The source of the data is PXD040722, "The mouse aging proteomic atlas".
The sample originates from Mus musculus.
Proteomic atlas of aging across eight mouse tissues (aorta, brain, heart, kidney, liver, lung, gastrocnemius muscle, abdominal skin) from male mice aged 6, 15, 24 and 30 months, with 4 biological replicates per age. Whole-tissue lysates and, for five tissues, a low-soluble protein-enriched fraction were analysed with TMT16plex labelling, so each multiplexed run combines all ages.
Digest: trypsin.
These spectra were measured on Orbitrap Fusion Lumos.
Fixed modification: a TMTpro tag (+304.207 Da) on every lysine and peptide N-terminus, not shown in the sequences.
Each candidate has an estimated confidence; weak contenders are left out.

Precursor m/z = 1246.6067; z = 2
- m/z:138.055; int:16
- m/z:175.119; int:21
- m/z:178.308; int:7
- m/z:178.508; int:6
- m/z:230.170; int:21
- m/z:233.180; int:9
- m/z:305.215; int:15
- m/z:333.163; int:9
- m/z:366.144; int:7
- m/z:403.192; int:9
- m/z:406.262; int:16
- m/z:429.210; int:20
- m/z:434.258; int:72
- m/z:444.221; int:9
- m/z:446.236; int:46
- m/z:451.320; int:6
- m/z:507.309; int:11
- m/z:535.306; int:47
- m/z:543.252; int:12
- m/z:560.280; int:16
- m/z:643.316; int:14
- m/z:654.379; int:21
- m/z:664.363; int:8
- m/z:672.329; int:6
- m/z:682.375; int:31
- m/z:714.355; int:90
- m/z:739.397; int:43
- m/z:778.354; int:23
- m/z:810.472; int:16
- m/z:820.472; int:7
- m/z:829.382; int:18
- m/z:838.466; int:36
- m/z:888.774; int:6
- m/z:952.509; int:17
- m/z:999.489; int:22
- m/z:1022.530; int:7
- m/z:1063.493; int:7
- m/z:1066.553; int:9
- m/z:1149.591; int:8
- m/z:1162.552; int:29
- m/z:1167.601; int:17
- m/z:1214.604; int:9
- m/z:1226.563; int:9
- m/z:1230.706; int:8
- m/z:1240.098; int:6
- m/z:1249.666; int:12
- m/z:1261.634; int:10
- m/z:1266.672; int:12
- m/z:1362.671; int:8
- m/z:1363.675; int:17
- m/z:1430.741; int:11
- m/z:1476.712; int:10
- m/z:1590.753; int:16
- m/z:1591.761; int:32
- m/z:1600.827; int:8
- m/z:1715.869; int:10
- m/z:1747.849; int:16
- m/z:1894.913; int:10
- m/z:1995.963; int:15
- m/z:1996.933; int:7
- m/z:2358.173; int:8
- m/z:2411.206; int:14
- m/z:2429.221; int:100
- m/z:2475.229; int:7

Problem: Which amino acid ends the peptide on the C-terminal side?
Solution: R, that is, arginine.

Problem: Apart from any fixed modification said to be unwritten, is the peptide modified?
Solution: Yes - oxidation on M15.

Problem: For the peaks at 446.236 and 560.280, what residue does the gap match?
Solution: The difference is 114.044, which corresponds to asparagine (N), residue mass 114.043.

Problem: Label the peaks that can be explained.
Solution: 175.119 y1+ | 446.236 y4+ | 560.280 y5+ | 778.354 y7+ | 1063.493 y10+ | 434.258 b1+ | 535.306 b2+ | 682.375 b3+ | 739.397 b4+ | 838.466 b5+ | 952.509 b6+ | 1066.553 b7+ | 1167.601 b8+ | 1266.672 b9+ | 429.210 y4-NH3+ | 543.252 y5-NH3+ | 643.316 y6-CH4SO+ | 714.355 y7-CH4SO+ | 829.382 y8-CH4SO+ | 999.489 y10-CH4SO+ | 1162.552 y11-CH4SO+ | 1362.671 y13-CH4SO+ | 1476.712 y14-CH4SO+ | 1590.753 y15-CH4SO+ | 664.363 b3-H2O+ | 1149.591 b8-H2O+ | 406.262 a1+ | 507.309 a2+ | 654.379 a3+ | 810.472 a5+ | 1214.604 parent-CH4SO++ | 305.215 intact tag

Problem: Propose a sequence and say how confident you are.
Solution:
  ETFGVNNTVYGIDAM[+15.9949]NPSSR | almost certain

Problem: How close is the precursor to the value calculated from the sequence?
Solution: A theoretical m/z of 1246.6060 puts the error at +0.6 ppm.

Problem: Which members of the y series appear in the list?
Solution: y1, y4, y5, y7 and y10.

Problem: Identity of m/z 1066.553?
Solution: m/z 1066.553 is identified as b7+, representing the first 7 residues (ETFGVNN), charge 1+.